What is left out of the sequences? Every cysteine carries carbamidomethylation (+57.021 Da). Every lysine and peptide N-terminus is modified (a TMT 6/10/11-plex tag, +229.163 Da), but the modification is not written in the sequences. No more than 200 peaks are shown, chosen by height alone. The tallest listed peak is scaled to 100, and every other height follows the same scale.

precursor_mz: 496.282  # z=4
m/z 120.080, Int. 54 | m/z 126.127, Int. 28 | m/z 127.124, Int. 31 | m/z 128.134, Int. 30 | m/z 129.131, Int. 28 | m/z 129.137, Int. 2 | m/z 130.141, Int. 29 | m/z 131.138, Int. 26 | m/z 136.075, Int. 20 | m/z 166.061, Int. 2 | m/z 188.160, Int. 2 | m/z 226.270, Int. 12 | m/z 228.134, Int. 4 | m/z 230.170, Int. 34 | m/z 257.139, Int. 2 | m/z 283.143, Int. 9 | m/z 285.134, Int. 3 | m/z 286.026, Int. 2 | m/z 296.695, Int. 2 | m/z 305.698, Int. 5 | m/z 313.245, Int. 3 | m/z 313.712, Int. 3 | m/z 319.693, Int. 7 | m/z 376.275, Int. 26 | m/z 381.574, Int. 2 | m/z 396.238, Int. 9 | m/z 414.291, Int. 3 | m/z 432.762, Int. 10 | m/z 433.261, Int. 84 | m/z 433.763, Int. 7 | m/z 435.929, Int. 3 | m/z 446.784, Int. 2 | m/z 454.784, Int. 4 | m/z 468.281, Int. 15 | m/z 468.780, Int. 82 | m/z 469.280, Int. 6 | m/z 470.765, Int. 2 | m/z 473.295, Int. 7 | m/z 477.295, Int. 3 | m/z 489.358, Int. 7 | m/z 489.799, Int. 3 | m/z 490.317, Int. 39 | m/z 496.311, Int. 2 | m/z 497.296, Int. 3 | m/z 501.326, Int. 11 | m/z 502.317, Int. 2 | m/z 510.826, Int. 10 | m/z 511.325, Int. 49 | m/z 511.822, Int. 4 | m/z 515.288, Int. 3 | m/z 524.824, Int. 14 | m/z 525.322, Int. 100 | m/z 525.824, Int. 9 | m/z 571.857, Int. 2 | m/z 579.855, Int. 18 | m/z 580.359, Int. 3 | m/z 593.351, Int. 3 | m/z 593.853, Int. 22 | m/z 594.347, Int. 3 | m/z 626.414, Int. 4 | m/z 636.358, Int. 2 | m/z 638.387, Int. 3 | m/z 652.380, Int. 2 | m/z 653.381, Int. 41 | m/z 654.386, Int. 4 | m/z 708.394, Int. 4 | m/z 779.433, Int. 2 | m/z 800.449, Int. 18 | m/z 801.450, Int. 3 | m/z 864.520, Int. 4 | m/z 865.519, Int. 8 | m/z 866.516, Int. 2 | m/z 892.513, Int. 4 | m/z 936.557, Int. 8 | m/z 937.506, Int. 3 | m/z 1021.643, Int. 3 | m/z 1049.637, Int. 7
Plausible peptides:
#1 LASHLNLAM(+15.99)CHLK (confidence 0.99)
Modifications: oxidation on M9
Molecular formula: C81[13C]8H150N22[15N]2O22S2
Monoisotopic mass: 1981.1007 Da
Explained intensity: 48%
Bonds covered: 9 of 12
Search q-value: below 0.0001
From protein: Peptidyl-prolyl cis-trans isomerase FKBP4 (FKBP4, Q02790)
Ion assignments:
* 376.28 = y(1)
* 489.36 = y(2)
* 626.41 = y(3)
* 313.71 = y(3)^2+
* 414.29 = b(2)
* 501.33 = b(3)
* 638.39 = b(4)
* 319.69 = b(4)^2+
* 865.52 = b(6)
* 433.26 = b(6)^2+
* 489.80 = b(7)^2+
* 1049.64 = b(8)
* 525.32 = b(8)^2+
* 230.17 = whole tag
* 126.13 = tag reporter
* 127.12 = tag reporter
* 128.13 = tag reporter
* 129.13 = tag reporter
* 129.14 = tag reporter
* 130.14 = tag reporter
* 131.14 = tag reporter
* 433.76 = b(6)^2+ isotope
* 525.82 = b(8)^2+ isotope
* 866.52 = b(6) isotope

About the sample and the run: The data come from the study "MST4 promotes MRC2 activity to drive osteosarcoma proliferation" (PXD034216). Origin (species): Homo sapiens. The sample: strain: SaOS-2; material: osteosarcoma cells; tmt mix: MST4 overexpression and empty vector control, three replicates each. Proteolysis was carried out with trypsin. The instrument in this experiment was Orbitrap Fusion; ions were fragmented by HCD.